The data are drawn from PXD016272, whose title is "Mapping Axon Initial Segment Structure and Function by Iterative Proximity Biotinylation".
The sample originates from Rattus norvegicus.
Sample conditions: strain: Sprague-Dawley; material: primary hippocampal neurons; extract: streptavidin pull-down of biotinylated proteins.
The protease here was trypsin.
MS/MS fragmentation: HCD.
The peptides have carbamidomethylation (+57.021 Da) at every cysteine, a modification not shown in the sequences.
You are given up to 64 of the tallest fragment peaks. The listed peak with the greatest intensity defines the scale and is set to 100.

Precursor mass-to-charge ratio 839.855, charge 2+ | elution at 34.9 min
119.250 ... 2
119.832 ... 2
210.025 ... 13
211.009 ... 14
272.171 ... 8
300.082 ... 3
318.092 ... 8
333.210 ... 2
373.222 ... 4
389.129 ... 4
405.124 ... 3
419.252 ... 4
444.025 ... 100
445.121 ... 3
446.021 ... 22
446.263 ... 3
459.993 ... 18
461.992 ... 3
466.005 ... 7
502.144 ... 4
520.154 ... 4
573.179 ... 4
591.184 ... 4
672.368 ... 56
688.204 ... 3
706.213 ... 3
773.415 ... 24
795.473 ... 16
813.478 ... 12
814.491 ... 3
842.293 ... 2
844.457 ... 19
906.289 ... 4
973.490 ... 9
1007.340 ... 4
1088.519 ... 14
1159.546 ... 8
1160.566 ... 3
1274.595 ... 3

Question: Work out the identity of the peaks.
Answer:
| m/z | ion |
|---|---|
| 272.17 | y2+ +PR |
| 373.22 | y3+ +T |
| 672.37 | y6+ +PTT |
| 773.42 | y7+ +T |
| 844.46 | y8+ +A |
| 973.49 | y9+ +E |
| 1088.52 | y10+ +D |
| 1159.55 | y11+ +A |
| 1274.60 | y12+ +D |
| 318.09 | b3+ +DSD |
| 405.12 | b4+ +S |
| 520.15 | b5+ +D |
| 591.18 | b6+ +A |
| 706.21 | b7+ +D |
| 906.29 | b9+ +EA |
| 1007.34 | b10+ +T |
| 300.08 | b3-H2O+ |
| 502.14 | b5-H2O+ |
| 573.18 | b6-H2O+ |
| 688.20 | b7-H2O+ |
| 389.13 | internal DSDA |

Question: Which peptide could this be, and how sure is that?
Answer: DSDSDADEATPTTTPR
Estimated probability: 99%

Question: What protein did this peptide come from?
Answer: H/ACA ribonucleoprotein complex subunit DKC1 (Dkc1, P40615), residues 451 to 466.